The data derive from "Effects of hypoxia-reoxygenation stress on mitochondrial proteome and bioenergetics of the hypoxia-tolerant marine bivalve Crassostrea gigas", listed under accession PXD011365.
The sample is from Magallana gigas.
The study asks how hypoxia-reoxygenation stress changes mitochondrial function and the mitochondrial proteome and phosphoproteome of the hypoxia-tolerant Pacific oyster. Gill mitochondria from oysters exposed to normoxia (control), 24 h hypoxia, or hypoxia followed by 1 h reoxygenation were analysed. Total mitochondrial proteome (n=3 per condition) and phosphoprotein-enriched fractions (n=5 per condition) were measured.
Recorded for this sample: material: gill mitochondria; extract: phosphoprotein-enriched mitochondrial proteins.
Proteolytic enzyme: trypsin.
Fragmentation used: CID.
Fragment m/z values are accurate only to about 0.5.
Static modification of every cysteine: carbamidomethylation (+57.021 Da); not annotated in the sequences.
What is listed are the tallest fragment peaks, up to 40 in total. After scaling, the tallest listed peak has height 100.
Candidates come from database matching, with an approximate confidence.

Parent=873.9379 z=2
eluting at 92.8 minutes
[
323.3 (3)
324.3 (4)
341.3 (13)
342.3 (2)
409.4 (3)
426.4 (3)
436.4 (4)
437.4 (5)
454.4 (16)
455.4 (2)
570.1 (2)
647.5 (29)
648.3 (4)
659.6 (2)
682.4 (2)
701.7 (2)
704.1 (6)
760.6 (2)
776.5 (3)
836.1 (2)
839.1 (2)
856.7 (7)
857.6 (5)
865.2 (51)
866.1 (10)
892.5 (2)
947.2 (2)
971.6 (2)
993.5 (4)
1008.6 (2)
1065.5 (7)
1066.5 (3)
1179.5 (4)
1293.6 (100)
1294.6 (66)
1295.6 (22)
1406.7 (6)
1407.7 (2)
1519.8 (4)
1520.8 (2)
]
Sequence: QVLIPMGMTSENVAEK
Estimated confidence: high, 90%
Not ruled out: none found
Modifications: none
Chemical formula: C74H127N19O25S2
Monoisotopic mass: 1745.8692 Da
Mass error: -4.5 ppm
Intensity explained: 82%
Bonds covered: 6 of 15
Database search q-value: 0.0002
Measured neutral mass: 1745.861 Da
Order not fixed by the main ion series: Q1-V2, P5-M6, M8-T9, S10-K16
Explained peaks: {"y7": 776.5, "y9": 1008.6, "y10": 1065.5, "y12": 1293.6, "y12++": 647.5, "y13": 1406.7, "y13++": 704.1, "y14": 1519.8, "b3": 341.3, "b4": 454.4, "b6": 682.4, "b9": 971.6, "y11-NH3": 1179.5, "b3-H2O": 323.3, "b3-NH3": 324.3, "b4-H2O": 436.4, "b4-NH3": 437.4, "a4": 426.4, "p-H2O++": 865.2, "b4 isotope": 455.4, "y10 isotope": 1066.5, "y12 isotope": 1294.6, "y13 isotope": 1407.7, "y14 isotope": 1520.8}